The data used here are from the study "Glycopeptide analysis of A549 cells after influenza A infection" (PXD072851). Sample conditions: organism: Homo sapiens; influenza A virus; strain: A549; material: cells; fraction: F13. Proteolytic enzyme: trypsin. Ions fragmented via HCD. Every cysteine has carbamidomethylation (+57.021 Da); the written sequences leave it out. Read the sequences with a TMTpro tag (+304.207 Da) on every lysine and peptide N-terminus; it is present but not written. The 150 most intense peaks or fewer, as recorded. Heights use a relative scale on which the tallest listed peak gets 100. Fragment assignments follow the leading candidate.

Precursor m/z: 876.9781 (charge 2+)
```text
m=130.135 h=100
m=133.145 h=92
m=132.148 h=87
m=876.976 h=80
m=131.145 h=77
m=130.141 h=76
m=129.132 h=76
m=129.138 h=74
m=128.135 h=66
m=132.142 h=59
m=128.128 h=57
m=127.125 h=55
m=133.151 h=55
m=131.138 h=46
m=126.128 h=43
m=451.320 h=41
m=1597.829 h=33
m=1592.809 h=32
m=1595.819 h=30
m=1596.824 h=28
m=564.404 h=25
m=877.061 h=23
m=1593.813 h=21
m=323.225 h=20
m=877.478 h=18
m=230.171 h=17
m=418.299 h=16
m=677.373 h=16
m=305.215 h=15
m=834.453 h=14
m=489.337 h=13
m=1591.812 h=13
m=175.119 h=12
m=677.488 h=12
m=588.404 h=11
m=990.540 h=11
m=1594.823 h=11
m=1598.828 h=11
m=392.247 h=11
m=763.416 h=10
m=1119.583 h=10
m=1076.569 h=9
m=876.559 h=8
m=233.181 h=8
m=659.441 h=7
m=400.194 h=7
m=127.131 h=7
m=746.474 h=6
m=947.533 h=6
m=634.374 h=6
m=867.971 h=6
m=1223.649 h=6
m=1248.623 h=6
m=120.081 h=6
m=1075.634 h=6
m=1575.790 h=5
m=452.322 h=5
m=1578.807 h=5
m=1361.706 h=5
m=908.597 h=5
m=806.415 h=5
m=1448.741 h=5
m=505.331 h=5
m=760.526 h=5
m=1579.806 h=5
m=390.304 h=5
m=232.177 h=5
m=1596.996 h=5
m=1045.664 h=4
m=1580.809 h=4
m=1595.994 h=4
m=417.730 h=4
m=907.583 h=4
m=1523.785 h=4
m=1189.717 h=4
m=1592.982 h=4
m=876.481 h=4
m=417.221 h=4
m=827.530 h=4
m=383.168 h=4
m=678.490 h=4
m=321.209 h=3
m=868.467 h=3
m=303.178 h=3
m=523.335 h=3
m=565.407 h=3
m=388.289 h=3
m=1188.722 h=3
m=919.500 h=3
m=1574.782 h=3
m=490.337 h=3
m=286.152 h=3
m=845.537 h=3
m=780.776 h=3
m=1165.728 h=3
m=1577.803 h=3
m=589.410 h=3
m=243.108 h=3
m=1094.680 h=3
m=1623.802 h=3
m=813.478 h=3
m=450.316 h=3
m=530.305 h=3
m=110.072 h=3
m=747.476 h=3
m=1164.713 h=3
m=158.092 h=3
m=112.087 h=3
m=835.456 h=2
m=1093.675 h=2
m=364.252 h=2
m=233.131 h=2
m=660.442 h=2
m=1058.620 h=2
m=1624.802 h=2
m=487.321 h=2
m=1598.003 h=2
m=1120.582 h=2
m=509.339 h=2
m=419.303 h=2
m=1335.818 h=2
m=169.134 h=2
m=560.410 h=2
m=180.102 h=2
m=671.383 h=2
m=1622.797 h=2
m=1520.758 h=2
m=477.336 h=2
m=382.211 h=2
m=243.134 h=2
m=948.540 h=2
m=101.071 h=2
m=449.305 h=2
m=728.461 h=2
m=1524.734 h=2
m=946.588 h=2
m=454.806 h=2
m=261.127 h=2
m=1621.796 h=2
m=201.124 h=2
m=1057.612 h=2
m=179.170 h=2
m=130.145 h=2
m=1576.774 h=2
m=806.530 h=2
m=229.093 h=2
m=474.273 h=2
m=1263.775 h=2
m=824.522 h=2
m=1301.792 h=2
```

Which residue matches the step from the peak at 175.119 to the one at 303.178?
Between the peaks lies a gap of 128.059, matching glutamine (Q), for which the residue mass is 128.059.

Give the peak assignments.
| m/z | ion |
|---|---|
| 130.135 | tag reporter |
| 133.145 | tag reporter |
| 132.148 | tag reporter |
| 876.976 | p^2 |
| 131.145 | tag reporter |
| 130.141 | tag reporter |
| 129.132 | tag reporter |
| 129.138 | tag reporter |
| 128.135 | tag reporter |
| 132.142 | tag reporter |
| 128.128 | tag reporter |
| 127.125 | tag reporter |
| 133.151 | tag reporter |
| 131.138 | tag reporter |
| 126.128 | tag reporter |
| 877.478 | p^2 13C |
| 677.373 | y5 |
| 305.215 | intact tag |
| 834.453 | b5 |
| 175.119 | y1 |
| 990.540 | y8 |
| 392.247 | b1 |
| 763.416 | b4 |
| 1119.583 | y9 |
| 400.194 | y3-NH3 |
| 127.131 | tag reporter |
| 947.533 | b6 |
| 634.374 | b3 |
| 867.971 | p-H2O^2 |
| 1223.649 | b8 |
| 1248.623 | y10 |
| 120.081 | immonium F |
| 1361.706 | y11 |
| 806.415 | y6 |
| 505.331 | b2 |
| 417.221 | y3 |
| 868.467 | p-H2O^2 13C |
| 303.178 | y2 |
| 919.500 | y7 |
| 286.152 | y2-NH3 |
| 530.305 | y4 |
| 158.092 | y1-NH3 |
| 112.087 | immonium R-NH3 |
| 835.456 | b5 13C |
| 364.252 | a1 |
| 487.321 | b2-H2O |
| 1120.582 | y9 13C |
| 477.336 | a2 |
| 948.540 | b6 13C |
| 101.071 | immonium Q |
| 130.145 | tag reporter |

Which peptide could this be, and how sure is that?
1. SLEEAIQ[Deamidated]FINQR 99%

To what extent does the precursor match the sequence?
By calculation the m/z is 876.9762, which means an error of +2.2 ppm.

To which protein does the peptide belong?
Aldehyde dehydrogenase, dimeric NADP-preferring (ALDH3A1, P30838, Homo sapiens), residues 347 to 358.

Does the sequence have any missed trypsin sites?
It has none.

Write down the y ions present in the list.
y1, y2, y3, y4, y5, y6, y7, y8, y9, y10 and y11.